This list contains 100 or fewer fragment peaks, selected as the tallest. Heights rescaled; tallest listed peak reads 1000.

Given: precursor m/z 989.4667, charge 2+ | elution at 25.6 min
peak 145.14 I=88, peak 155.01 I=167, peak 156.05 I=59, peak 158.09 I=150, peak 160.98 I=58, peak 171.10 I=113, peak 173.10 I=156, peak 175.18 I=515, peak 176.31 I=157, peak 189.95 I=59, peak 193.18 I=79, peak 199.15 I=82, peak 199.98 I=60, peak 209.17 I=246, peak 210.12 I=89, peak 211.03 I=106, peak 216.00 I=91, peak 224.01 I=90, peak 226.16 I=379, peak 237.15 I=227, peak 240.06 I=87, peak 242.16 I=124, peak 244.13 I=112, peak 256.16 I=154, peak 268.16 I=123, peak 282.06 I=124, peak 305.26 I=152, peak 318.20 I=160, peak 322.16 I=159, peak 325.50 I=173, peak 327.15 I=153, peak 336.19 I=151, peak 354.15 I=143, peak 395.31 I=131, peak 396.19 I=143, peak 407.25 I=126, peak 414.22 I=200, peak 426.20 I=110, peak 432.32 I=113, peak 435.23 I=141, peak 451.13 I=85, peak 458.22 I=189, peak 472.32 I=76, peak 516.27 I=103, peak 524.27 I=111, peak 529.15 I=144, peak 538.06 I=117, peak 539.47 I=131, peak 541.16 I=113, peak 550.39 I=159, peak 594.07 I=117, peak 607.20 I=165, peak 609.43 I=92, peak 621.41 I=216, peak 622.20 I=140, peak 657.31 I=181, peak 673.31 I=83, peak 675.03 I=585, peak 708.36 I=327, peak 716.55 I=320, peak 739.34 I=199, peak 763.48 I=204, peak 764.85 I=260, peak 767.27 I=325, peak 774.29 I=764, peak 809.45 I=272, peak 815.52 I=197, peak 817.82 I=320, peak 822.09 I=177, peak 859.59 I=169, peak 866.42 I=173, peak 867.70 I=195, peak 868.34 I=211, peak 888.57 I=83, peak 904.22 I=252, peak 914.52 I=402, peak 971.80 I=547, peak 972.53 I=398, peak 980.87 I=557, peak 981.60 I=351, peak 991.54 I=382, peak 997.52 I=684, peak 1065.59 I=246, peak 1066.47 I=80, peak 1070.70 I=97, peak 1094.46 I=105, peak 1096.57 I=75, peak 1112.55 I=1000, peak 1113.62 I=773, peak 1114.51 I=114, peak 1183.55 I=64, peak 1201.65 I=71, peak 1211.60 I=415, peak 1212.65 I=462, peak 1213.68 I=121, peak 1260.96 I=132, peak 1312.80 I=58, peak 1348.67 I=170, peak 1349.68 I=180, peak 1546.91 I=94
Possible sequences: {"ATATSPTHVDSTTSGNQFR": "very strong"}
Chemical formula: C81H128N26O32 | Share of listed intensity explained: 46% | Bonds covered: 13 of 18 | From protein: Integral membrane protein (MSMEI_1494, I7FYD3) | Position in protein: 2-20 | Taxon: Mycolicibacterium smegmatis
Annotation: 1112.55 (y10) | 1113.62 (y10 isotope) | 774.29 (y14++) | 997.52 (y9) | 675.03 (y12++) | 980.87 (parent-H2O++) | 175.18 (y1) | 1211.60 (y11) | 226.16 (b3-H2O) | 981.60 (b10) | 708.36 (y6) | 767.27 (b8) | 817.82 (y15++) | 809.45 (y7) | 621.41 (y5) | 414.22 (b5-H2O) | 739.34 (a8) | 1349.68 (y12 isotope) | 866.42 (b9) | 1348.67 (y12) | 322.16 (y2) | 173.10 (b2) | 327.15 (b4-H2O) | 158.09 (y1-NH3) | 432.32 (b5 or y3-H2O) | 244.13 (b3) | 1546.91 (y14) | 145.14 (a2)

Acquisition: The sample under study is from Mycolicibacterium smegmatis. Whole-cell proteomics of Mycobacterium smegmatis wild type and a nagA deletion mutant grown in 7H9 medium to mid-exponential phase. The study asks how loss of the GlcNAc-6-P deacetylase NagA changes cell wall related protein abundance. Sample conditions: material: whole cells; medium: Middlebrook 7H9; time: mid-exponential phase (OD600 0.8); genotype: wild type. Digestion enzyme: trypsin. Instrument of acquisition: Orbitrap Fusion. MS2 resolution: low (0.5 m/z tolerance).